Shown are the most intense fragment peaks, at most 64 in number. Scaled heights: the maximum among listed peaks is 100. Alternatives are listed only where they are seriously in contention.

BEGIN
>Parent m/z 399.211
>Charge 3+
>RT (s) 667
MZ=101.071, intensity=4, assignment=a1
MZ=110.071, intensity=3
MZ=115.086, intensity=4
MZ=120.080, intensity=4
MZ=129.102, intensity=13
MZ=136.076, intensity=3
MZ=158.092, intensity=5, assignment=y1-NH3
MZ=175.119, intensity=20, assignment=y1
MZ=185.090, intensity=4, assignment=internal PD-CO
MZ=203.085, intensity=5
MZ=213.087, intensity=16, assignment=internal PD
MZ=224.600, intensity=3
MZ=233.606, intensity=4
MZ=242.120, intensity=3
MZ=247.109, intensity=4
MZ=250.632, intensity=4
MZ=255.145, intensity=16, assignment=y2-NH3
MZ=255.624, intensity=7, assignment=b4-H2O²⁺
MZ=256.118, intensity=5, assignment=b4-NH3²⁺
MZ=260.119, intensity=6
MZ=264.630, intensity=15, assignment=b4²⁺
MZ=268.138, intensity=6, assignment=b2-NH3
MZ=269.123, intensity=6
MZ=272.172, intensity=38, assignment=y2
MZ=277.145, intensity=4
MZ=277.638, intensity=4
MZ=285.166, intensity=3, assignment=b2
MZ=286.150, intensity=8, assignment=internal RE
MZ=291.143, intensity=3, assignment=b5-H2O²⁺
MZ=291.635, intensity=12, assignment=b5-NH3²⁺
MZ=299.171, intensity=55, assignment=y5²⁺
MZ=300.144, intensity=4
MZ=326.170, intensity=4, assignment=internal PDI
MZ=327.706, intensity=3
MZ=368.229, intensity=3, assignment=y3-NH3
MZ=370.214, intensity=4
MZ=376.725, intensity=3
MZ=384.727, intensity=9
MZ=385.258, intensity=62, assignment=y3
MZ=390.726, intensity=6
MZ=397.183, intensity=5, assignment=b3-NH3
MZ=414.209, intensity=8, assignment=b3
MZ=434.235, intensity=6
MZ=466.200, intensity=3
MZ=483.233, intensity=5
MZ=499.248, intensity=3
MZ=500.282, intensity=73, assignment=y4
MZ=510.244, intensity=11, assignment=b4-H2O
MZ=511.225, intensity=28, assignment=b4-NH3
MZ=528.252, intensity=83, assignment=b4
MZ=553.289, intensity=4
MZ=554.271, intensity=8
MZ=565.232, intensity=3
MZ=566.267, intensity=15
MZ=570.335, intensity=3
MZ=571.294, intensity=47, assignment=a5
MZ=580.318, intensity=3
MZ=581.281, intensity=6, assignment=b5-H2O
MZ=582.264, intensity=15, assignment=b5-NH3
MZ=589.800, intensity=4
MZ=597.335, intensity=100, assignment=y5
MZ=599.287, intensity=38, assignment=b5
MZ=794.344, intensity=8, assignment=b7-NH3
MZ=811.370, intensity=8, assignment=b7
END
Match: QRENAPDIPR [almost certain]
Modifications: none
Calculated monoisotopic mass: 1194.6105 Da
Protein match: Uncharacterized protein (Amuc_0352, B2UMY5)
Protein's organism: Akkermansia muciniphila
Precursor neutral mass: 1194.611 Da

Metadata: Sample source (organism): Akkermansia muciniphila ATCC BAA-835. Sample conditions: strain: MucT (ATCC BAA-835); material: cells; medium: basal medium; treatment: vehicle control; time: 21 h. The protease used was trypsin. Setup: Orbitrap Exploris 480, HCD.